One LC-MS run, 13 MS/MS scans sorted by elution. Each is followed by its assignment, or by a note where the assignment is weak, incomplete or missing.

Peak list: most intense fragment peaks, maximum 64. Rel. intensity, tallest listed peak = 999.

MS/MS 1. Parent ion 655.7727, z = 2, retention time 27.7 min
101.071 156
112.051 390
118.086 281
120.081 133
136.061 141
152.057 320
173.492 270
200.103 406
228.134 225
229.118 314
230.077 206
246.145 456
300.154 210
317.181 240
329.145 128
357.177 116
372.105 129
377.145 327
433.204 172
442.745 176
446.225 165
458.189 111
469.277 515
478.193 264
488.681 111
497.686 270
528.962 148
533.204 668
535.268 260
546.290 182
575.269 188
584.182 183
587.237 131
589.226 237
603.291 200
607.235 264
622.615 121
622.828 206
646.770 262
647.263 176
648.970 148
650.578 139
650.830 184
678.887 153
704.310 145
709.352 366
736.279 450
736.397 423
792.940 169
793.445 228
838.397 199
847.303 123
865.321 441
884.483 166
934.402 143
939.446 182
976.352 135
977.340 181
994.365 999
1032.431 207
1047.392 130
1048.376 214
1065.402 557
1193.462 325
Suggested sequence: NDFTEEEEAQV
Conf.: 0.99
From protein: S-phase kinase-associated protein 1 (SKP1, P63208) | Protein's organism: Homo sapiens
Matched peaks: y_1 (118.086) | y_2 (246.145) | y_3 (317.181) | y_4 (446.225) | y_5 (575.269) | y_6 (704.310) | y_8 (934.402) | b_2 (230.077) | b_3 (377.145) | b_4 (478.193) | b_5 (607.235) | b_6 (736.279) | b_7 (865.321) | b_8 (994.365) | b_9 (1065.402) | b_10 (1193.462) | y_2-H2O (228.134) | y_2-NH3 (229.118) | y_3-NH3 (300.154) | b_5-H2O (589.226) | b_7-H2O (847.303) | b_8-H2O (976.352) | b_8-NH3 (977.340) | b_9-H2O (1047.392) | b_9-NH3 (1048.376) | p-H2O^2+ (646.770) | p-NH3^2+ (647.263) | internal-AQ (200.103) | internal-EAQ (329.145) | internal-EEAQ (458.189) | imm Q (101.071) | imm F (120.081)

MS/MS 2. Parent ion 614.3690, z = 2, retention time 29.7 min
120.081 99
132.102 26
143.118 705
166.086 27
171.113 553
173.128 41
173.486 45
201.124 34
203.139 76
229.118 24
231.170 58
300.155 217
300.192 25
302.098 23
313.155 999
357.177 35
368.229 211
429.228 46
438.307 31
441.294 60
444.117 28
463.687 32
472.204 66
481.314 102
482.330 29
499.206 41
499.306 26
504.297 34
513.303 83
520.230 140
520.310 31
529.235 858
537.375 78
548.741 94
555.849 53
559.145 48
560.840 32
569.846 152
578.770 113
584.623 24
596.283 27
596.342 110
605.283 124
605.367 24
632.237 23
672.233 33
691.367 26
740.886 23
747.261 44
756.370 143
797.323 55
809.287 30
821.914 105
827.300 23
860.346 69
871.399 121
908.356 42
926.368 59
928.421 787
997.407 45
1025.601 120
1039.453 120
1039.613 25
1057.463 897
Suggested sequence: PKLVVSTQTALA
Conf.: 0.50
Matched peaks: y_2 (203.139) | y_7 (691.367) | b_4 (438.307) | b_5 (537.375) | b_10 (1025.601) | b_10^2+ (513.303) | b_11^2+ (569.846) | b_10-H2O^2+ (504.297) | b_11-H2O^2+ (560.840) | p-H2O^2+ (605.367)

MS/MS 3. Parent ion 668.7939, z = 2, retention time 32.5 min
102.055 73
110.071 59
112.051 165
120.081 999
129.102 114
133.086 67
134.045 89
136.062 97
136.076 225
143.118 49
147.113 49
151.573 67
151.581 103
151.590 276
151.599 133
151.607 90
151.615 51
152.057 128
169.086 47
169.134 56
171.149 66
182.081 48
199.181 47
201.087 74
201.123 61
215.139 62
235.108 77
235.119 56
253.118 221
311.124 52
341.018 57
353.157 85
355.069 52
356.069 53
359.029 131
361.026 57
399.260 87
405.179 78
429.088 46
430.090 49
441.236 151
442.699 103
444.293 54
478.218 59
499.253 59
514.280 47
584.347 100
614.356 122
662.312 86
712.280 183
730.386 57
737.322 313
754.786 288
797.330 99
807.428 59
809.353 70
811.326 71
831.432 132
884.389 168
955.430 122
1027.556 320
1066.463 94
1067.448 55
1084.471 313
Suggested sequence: HPDSSVNFAEFS
Conf.: 0.75
Matched peaks: y_2 (253.118) | b_2 (235.119) | b_7 (737.322) | b_8 (884.389) | b_8^2+ (442.699) | b_9 (955.430) | b_9^2+ (478.218) | b_10 (1084.471) | y_2-H2O (235.108) | b_10-H2O (1066.463) | b_10-NH3 (1067.448) | imm E (102.055) | imm H (110.071) | imm F (120.081)

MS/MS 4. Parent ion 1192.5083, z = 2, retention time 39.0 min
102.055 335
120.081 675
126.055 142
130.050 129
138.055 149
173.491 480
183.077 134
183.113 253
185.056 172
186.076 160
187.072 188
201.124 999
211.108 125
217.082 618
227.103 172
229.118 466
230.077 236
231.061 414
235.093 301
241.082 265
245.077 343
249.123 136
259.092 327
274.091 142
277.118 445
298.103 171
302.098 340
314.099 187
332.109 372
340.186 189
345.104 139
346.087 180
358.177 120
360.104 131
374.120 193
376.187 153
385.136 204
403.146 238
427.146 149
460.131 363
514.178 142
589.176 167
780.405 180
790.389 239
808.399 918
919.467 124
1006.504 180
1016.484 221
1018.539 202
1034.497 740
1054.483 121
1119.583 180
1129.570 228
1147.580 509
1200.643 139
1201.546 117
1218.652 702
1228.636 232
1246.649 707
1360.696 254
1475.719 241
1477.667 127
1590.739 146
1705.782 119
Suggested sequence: EVFEFRPELVNDDDEEADDT
Conf.: 0.99
From protein: Zinc finger CCCH domain-containing protein 15 (ZC3H15, Q8WU90) | Protein's organism: Homo sapiens
Matched peaks: y_2 (235.093) | b_2 (229.118) | b_3 (376.187) | b_6 (808.399) | b_8 (1034.497) | b_9 (1147.580) | b_10 (1246.649) | b_11 (1360.696) | b_12 (1475.719) | b_13 (1590.739) | b_14 (1705.782) | y_2-H2O (217.082) | y_3-H2O (332.109) | y_4-H2O (403.146) | b_2-H2O (211.108) | b_3-H2O (358.177) | b_6-H2O (790.389) | b_8-H2O (1016.484) | b_9-H2O (1129.570) | b_10-H2O (1228.636) | a_1 (102.055) | a_2 (201.124) | a_6 (780.405) | a_8 (1006.504) | a_9 (1119.583) | a_10 (1218.652) | internal-AD (187.072) | internal-PE (227.103) | internal-ND (230.077) | internal-DD (231.061) | internal-EE-H2O (241.082) | internal-DE (245.077) | internal-FE-CO (249.123) | internal-EE (259.092) | internal-FE (277.118) | internal-ADD (302.098) | internal-PEL (340.186) | internal-NDD (345.104) | internal-DDD (346.087) | internal-DDE (360.104) | internal-DEE (374.120) | internal-NDDD (460.131) | imm F (120.081)

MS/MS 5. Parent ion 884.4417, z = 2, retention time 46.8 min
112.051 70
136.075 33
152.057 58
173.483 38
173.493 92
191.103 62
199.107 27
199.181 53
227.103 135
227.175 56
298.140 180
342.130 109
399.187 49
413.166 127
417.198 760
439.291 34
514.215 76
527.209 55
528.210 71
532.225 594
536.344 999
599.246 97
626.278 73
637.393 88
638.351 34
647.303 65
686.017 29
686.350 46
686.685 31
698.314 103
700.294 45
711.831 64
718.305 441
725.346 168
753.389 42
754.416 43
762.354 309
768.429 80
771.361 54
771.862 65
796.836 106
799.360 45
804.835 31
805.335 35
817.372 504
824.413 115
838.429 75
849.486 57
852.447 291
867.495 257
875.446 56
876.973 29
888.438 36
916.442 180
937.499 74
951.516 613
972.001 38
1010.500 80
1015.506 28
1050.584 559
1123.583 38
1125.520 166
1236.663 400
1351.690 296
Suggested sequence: IIPGADADVVVWDPEAT
Conf.: 0.99
From protein: Dihydropyrimidinase-related protein 5 (DPYSL5, Q9BPU6) | Protein's organism: Homo sapiens
Matched peaks: y_2 (191.103) | y_4 (417.198) | y_5 (532.225) | y_6 (718.305) | y_7 (817.372) | y_8 (916.442) | y_9 (1015.506) | b_2 (227.175) | b_7 (638.351) | b_9 (852.447) | b_10 (951.516) | b_11 (1050.584) | b_12 (1236.663) | b_13 (1351.690) | y_4-H2O (399.187) | y_5-H2O (514.215) | y_6-H2O (700.294) | y_7-H2O (799.360) | a_2 (199.181) | p-H2O^2+ (875.446) | internal-PE-CO (199.107) | internal-PE (227.103) | internal-PEA (298.140) | internal-DPE (342.130) | internal-DPEA (413.166) | internal-PGADAD (527.209) | internal-WDPE (528.210)

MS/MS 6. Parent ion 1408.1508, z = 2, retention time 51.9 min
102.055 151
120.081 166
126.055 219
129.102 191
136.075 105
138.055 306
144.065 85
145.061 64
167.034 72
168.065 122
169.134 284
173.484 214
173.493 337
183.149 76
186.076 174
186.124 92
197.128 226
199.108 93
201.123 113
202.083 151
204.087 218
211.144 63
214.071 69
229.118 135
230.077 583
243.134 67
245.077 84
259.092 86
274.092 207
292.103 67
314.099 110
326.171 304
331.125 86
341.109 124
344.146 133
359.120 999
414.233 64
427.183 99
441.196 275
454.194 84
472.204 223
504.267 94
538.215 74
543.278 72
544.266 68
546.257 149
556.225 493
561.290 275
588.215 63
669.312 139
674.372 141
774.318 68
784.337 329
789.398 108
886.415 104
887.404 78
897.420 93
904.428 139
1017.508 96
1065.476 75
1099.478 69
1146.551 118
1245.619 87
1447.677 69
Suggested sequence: [+57.0215]-DGELPVEDDIDLSDVELDDLGKDEL
Conf.: 0.70
Matched peaks: y_4 (504.267) | y_5 (561.290) | y_6 (674.372) | y_7 (789.398) | y_8 (904.428) | y_9 (1017.508) | y_10 (1146.551) | y_11 (1245.619) | y_13 (1447.677) | b_2 (230.077) | b_3 (359.120) | b_4 (472.204) | y_2-H2O (243.134) | y_5-H2O (543.278) | y_5-NH3 (544.266) | y_8-H2O (886.415) | y_8-NH3 (887.404) | y_19-H2O^2+ (1065.476) | b_3-H2O (341.109) | b_4-H2O (454.194) | a_1 (145.061) | a_2 (202.083) | a_3 (331.125) | internal-PVE (326.171) | internal-VED (344.146) | internal-DLGK (414.233) | internal-PVED (441.196) | internal-PVEDD (556.225) | internal-PVEDDI (669.312) | imm E (102.055)

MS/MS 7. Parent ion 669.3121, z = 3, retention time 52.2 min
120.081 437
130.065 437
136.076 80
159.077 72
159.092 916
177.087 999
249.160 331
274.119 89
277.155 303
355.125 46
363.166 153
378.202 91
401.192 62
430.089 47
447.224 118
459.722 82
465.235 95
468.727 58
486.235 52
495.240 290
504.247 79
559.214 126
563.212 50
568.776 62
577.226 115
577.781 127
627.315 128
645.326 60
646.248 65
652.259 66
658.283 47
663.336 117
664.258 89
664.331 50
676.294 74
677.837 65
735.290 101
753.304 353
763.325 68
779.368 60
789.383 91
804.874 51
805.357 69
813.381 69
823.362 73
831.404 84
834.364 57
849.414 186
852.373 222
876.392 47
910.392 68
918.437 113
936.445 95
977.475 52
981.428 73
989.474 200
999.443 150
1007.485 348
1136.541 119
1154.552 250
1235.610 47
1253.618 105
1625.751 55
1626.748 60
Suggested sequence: IYTSPTWSAFVTDSSWSA
Conf.: 0.99
From protein: Galectin-3-binding protein (LGALS3BP, Q08380) | Protein's organism: Homo sapiens
Matched peaks: y_2 (177.087) | y_3 (363.166) | y_6 (652.259) | y_7 (753.304) | y_8 (852.373) | y_9 (999.443) | b_2 (277.155) | b_3 (378.202) | b_4 (465.235) | b_6 (663.336) | b_7 (849.414) | b_8 (936.445) | b_9 (1007.485) | b_10 (1154.552) | b_11 (1253.618) | y_2-H2O (159.077) | y_7-H2O (735.290) | y_8-H2O (834.364) | y_9-H2O (981.428) | b_4-H2O (447.224) | b_6-H2O (645.326) | b_7-H2O (831.404) | b_8-H2O (918.437) | b_9-H2O (989.474) | b_10-H2O (1136.541) | b_11-H2O (1235.610) | b_15-H2O (1625.751) | a_2 (249.160) | internal-WS (274.119) | imm F (120.081) | imm Y (136.076) | imm W (159.092) | b_15-H2O iso1 (1626.748)

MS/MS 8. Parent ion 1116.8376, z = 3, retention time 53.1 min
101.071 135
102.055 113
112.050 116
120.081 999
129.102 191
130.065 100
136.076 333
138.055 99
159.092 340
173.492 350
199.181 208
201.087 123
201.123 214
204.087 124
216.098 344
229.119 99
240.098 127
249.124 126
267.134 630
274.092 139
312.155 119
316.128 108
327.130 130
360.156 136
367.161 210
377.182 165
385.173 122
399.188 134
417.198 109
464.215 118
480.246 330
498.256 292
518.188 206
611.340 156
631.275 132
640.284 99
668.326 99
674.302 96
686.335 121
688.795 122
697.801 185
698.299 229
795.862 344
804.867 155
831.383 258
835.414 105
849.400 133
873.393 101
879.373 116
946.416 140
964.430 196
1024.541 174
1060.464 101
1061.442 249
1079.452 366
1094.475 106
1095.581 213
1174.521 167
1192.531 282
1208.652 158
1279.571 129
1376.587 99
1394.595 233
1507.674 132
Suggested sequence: EALKDEYDDLSDLTAAQQETLSDWESQFT
Conf.: 0.90
From protein: Membrane-associated progesterone receptor component 1 (PGRMC1, O00264) | Protein's organism: Homo sapiens
Matched peaks: y_2 (267.134) | b_2 (201.087) | b_6 (686.335) | b_7 (849.400) | b_8 (964.430) | b_9 (1079.452) | b_10 (1192.531) | b_11 (1279.571) | b_11^2+ (640.284) | b_12 (1394.595) | b_12^2+ (697.801) | b_13 (1507.674) | b_14^2+ (804.867) | y_2-H2O (249.124) | y_3-H2O (377.182) | y_4-H2O (464.215) | y_9-H2O (1094.475) | b_6-H2O (668.326) | b_7-H2O (831.383) | b_8-H2O (946.416) | b_9-H2O (1061.442) | b_10-H2O (1174.521) | b_12-H2O (1376.587) | b_12-H2O^2+ (688.795) | b_14-H2O^2+ (795.862) | a_1 (102.055) | internal-LS (201.123) | internal-SQ (216.098) | internal-DL (229.119) | internal-WE (316.128) | internal-SDLT (417.198) | internal-SDWE (518.188) | imm Q (101.071) | imm F (120.081) | imm Y (136.076) | imm W (159.092) | b_12^2+ iso1 (698.299)

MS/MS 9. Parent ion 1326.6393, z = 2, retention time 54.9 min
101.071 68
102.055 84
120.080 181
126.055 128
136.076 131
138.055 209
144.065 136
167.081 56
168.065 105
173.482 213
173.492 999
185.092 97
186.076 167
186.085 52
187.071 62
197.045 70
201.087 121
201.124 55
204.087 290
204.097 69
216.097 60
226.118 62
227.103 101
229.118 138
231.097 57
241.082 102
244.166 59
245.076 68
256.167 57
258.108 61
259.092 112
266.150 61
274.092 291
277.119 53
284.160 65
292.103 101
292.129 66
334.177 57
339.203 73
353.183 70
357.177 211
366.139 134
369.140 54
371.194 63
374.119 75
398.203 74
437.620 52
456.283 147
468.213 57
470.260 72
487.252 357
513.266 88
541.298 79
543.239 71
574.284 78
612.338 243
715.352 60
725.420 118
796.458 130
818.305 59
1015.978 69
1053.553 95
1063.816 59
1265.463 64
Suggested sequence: VEQIAAIAQELNELDYYDSPSVNA
Conf.: 0.90
From protein: Alpha-actinin-1 (ACTN1, P12814) | Protein's organism: Homo sapiens
Matched peaks: y_2 (204.097) | y_5 (487.252) | y_6 (574.284) | b_2 (229.118) | b_3 (357.177) | b_4 (470.260) | b_5 (541.298) | b_6 (612.338) | b_7 (725.420) | b_8 (796.458) | b_10 (1053.553) | y_2-NH3 (187.071) | a_2 (201.124) | internal-IAA (256.167) | internal-PSV-H2O (266.150) | internal-PSV (284.160) | internal-EQI-H2O (353.183) | internal-EQI (371.194) | internal-PSVN (398.203) | imm Q (101.071) | imm E (102.055) | imm Y (136.076)

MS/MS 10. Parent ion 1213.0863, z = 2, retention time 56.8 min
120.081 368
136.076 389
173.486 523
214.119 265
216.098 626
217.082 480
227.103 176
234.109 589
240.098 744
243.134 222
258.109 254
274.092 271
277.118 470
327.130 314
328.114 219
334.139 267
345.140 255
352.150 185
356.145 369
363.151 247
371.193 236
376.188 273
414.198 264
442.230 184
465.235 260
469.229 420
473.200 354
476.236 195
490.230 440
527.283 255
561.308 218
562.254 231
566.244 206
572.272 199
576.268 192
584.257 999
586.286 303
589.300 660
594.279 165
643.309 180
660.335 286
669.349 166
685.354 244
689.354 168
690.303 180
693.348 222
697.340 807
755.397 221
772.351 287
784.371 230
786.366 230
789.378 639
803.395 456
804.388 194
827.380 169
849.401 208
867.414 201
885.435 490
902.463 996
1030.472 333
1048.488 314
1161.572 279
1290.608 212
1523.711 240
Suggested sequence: FEVNVAELPEEIDISTYIEQS
Conf.: 0.99
From protein: ATP-dependent RNA helicase DDX39A (DDX39A, O00148) | Protein's organism: Homo sapiens
Matched peaks: y_2 (234.109) | y_3 (363.151) | y_4 (476.236) | y_7 (827.380) | y_13 (1523.711) | b_2 (277.118) | b_3 (376.188) | b_4 (490.230) | b_5 (589.300) | b_6 (660.335) | b_7 (789.378) | b_8 (902.463) | y_2-H2O (216.098) | y_2-NH3 (217.082) | y_3-H2O (345.140) | b_4-NH3 (473.200) | b_5-NH3 (572.272) | b_6-NH3 (643.309) | b_7-NH3 (772.351) | b_8-NH3 (885.435) | internal-VN (214.119) | internal-PE (227.103) | internal-EQ-H2O (240.098) | internal-EL (243.134) | internal-EQ (258.109) | internal-STY-H2O (334.139) | internal-STY (352.150) | internal-PEE (356.145) | internal-IEQ (371.193) | internal-NVAE (414.198) | internal-EVNV (442.230) | internal-ISTY (465.235) | internal-ELPE (469.229) | internal-PEEID (584.257) | internal-PEEIDI (697.340) | imm F (120.081) | imm Y (136.076)

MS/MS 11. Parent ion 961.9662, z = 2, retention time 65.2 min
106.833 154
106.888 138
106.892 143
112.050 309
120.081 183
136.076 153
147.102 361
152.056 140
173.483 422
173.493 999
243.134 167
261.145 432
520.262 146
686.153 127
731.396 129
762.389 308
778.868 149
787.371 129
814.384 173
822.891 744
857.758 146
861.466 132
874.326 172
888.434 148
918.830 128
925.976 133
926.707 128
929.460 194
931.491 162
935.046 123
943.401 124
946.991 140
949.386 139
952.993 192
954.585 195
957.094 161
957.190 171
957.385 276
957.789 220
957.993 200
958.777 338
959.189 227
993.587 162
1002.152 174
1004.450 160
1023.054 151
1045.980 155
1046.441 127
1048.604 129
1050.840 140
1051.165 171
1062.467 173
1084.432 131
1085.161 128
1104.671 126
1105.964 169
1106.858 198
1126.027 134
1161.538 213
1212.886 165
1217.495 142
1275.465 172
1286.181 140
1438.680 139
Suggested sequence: GVDNTFADELVELSTALE
Conf.: 0.80
Matched peaks: y_2 (261.145) | y_5 (520.262) | y_7 (762.389) | y_8 (861.466) | b_9 (949.386) | b_10 (1062.467) | b_11 (1161.538) | y_2-H2O (243.134) | imm F (120.081)

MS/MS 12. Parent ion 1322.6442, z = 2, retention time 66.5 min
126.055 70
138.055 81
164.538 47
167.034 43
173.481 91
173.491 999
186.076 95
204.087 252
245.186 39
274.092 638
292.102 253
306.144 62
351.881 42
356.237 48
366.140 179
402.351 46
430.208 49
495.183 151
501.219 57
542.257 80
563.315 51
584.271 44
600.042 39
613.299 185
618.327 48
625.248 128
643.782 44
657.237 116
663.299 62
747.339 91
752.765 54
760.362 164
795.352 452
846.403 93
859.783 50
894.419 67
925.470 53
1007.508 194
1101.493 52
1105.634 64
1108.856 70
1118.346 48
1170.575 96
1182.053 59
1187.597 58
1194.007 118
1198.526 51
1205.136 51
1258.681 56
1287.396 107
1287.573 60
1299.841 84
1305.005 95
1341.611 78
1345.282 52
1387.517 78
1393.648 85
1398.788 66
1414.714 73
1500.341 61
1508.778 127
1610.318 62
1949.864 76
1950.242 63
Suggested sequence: FQSAAIGALQEASEAYLVGLFEDTN
Conf.: 0.90
From protein: Histone H3.3 (H3-3A, P84243) | Protein's organism: Homo sapiens
Matched peaks: y_5 (625.248) | y_7 (795.352) | y_8 (894.419) | y_9 (1007.508) | y_10 (1170.575) | b_6 (618.327) | b_12 (1187.597)

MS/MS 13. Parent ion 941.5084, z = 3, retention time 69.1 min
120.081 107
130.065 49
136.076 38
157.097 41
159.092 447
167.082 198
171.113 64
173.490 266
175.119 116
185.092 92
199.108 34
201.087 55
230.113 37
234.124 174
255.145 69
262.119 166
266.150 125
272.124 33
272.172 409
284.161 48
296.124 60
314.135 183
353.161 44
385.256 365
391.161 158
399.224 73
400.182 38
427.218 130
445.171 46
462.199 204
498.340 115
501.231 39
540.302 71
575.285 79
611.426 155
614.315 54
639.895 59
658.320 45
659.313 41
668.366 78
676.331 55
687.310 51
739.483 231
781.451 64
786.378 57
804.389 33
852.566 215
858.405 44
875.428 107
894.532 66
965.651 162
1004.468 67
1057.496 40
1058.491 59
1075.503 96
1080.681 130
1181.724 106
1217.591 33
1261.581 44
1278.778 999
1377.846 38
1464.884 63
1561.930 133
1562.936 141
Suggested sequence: NFEALTQAEAWPSVPTDLLQLLLPR
Conf.: 0.99
From protein: Galectin-3-binding protein (LGALS3BP, Q08380) | Protein's organism: Homo sapiens
Matched peaks: y_1 (175.119) | y_2 (272.172) | y_3 (385.256) | y_4 (498.340) | y_5 (611.426) | y_6 (739.483) | y_7 (852.566) | y_8 (965.651) | y_9 (1080.681) | y_10 (1181.724) | y_11 (1278.778) | y_11^2+ (639.895) | y_12 (1377.846) | y_13 (1464.884) | y_14 (1561.930) | b_2 (262.119) | b_3 (391.161) | b_4 (462.199) | b_5 (575.285) | b_6 (676.331) | b_7 (804.389) | b_8 (875.428) | b_9 (1004.468) | b_10 (1075.503) | b_11 (1261.581) | y_2-NH3 (255.145) | b_4-NH3 (445.171) | b_6-H2O (658.320) | b_7-H2O (786.378) | b_8-NH3 (858.405) | b_10-H2O (1057.496) | a_2 (234.124) | internal-PS-CO (157.097) | internal-PS-H2O (167.082) | internal-PT-CO (171.113) | internal-PS (185.092) | internal-PT (199.108) | internal-EA (201.087) | internal-TQ (230.113) | internal-PSV-H2O (266.150) | internal-AEA (272.124) | internal-PSV (284.161) | internal-PTD-H2O (296.124) | internal-PTD (314.135) | internal-QAEA (400.182) | internal-PTDL (427.218) | internal-PTDLL (540.302) | internal-PTDLLQ (668.366) | imm F (120.081) | imm W (159.092) | y_14 iso1 (1562.936)

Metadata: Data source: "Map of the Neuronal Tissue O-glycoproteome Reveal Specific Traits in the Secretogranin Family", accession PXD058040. Source species: Homo sapiens. The sample: strain: SH-SY5Y; material: conditioned culture medium (secretome); genotype: wild type; medium: serum-free RPMI. Peptides were generated by digestion with trypsin. Peptides were fragmented with HCD and the spectra were recorded on Orbitrap Fusion.